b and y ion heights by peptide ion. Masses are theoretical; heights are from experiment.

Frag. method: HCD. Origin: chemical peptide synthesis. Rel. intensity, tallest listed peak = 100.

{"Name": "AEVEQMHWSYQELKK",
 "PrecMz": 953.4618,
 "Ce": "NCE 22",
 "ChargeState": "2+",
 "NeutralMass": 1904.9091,
 "mz": [275.208,388.292,688.297,695.298,739.366,759.820,825.356,853.422,880.409,895.488,1011.435,1081.568,1218.627,1349.667],
 "int": [15,23,21,21,23,67,27,100,67,24,21,62,72,31],
 "assignment": ["y2","y3","b6","b11(2+)","y11(2+)","b12(2+)","b7","y13(2+)","b14(2+)","y7","b8","y8","y9","y10"]}

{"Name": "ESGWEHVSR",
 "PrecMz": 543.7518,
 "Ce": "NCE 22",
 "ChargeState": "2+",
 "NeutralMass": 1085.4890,
 "mz": [175.119,217.082,262.151,274.103,361.219,407.204,435.714,460.183,479.230,498.278,589.225,627.321,726.284,813.400,825.353,870.422,912.385,957.454],
 "int": [14,12,37,8,25,16,100,13,83,56,10,74,11,13,19,34,3,3],
 "assignment": ["y1","b2","y2","b3","y3","y6(2+)","y7(2+)","b4","y8(2+)","y4","b5","y5","b6","y6","b7","y7","b8","y8"]}

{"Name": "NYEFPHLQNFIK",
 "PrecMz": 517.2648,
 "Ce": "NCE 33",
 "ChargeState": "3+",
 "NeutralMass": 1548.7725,
 "mz": [147.113,260.197,261.158,278.114,407.156,407.265,450.259,498.785,521.308,572.319,636.840,649.367,718.372,762.451,899.510,996.562],
 "int": [39,13,4,6,5,3,66,100,4,41,12,11,9,25,11,17],
 "assignment": ["y1","y2","y4(2+)","b2","b3","y3","y7(2+)","y8(2+)","y4","y9(2+)","y10(2+)","y5","y11(2+)","y6","y7","y8"]}